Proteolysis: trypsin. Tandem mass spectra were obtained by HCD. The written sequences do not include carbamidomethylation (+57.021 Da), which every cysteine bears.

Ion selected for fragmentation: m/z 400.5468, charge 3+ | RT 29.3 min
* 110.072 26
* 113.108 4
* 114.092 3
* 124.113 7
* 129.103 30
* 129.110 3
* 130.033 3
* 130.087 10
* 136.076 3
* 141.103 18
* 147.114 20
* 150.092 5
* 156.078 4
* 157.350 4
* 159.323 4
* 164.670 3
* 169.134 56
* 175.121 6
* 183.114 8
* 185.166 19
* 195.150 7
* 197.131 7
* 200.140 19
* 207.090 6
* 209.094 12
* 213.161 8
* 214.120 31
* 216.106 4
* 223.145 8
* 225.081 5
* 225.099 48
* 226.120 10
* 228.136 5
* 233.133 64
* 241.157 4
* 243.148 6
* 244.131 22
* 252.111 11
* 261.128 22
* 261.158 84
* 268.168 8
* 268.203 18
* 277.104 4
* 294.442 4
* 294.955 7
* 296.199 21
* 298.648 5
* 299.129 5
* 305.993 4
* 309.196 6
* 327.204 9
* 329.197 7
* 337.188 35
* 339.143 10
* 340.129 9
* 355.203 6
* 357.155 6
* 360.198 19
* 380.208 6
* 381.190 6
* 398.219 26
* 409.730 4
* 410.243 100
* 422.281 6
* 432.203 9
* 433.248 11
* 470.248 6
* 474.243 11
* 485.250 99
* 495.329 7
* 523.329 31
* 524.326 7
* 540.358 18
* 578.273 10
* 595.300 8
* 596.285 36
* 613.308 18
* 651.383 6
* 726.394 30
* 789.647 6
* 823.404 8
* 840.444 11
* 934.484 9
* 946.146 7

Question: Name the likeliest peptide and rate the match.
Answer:
- M[+15.9949]LVNLQSHNK [99%]

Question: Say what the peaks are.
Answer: imm(H) (110.07), y1-H2O (129.10), y1-NH3 (130.09), y1 (147.11), internal LV-CO (185.17), b2-CH4SO (197.13), internal NL-CO (200.14), internal SH-H2O (207.09), internal LV (213.16), internal VN (214.12), internal SH (225.10), internal NL (228.14), a2 (233.13), y2-H2O (243.15), y2-NH3 (244.13), internal HN (252.11), b2 (261.13), y2 (261.16), b3-CH4SO (296.20), y5-NH3++ (298.65), internal LVN (327.20), internal SHN (339.14), b3 (360.20), y3-H2O (380.21), y3-NH3 (381.19), y3 (398.22), b4-CH4SO (410.24), b8++ (470.25), b4 (474.24), y4 (485.25), b5-CH4SO (523.33), y5-H2O (595.30), y5-NH3 (596.29), y5 (613.31), b6-CH4SO (651.38), y6 (726.39), y7-NH3 (823.40), y7 (840.44)

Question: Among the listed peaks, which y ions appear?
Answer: y1, y2, y3, y4, y5, y6 and y7.

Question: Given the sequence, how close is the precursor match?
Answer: Calc. m/z 400.5449, error +4.8 ppm.